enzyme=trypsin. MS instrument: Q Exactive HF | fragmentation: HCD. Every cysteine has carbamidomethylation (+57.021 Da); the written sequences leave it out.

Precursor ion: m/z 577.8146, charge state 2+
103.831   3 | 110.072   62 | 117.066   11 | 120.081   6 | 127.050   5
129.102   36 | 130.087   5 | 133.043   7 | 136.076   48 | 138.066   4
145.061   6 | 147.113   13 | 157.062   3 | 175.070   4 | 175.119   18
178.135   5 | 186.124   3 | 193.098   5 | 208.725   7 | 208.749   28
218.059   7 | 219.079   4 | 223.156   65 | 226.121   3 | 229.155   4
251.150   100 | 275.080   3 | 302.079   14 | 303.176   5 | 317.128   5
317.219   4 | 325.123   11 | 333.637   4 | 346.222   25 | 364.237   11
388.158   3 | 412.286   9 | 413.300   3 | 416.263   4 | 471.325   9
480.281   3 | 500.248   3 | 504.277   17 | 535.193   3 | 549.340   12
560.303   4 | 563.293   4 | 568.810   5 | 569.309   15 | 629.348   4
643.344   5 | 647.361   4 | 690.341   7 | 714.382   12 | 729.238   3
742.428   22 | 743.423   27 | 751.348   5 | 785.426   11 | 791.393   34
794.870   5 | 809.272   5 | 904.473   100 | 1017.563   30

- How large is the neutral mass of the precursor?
  Take the m/z, subtract 1.00728, multiply what remains by 2, and you get 1153.615 Da.

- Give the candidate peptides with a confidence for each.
  HLLTADEISR
P(correct): 0.90
Not ruled out: none in contention

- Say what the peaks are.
  110.07 is H immonium; 175.12 is y1; 223.16 is a2; 251.15 is b2; 346.22 is b3-H2O; 364.24 is b3; 504.28 is y4; 568.81 is prec-H2O 2+; 690.34 is y6; 791.39 is y7; 904.47 is y8; 1017.56 is y9
Likely interfering peptide: GSSDDKGPGM[Oxidation]AAYYGLK/3 at m/z 578.26, with 145.06 is b2; 147.11 is y1; 317.22 is y3; 480.28 is y4; 643.34 is y5; 714.38 is y6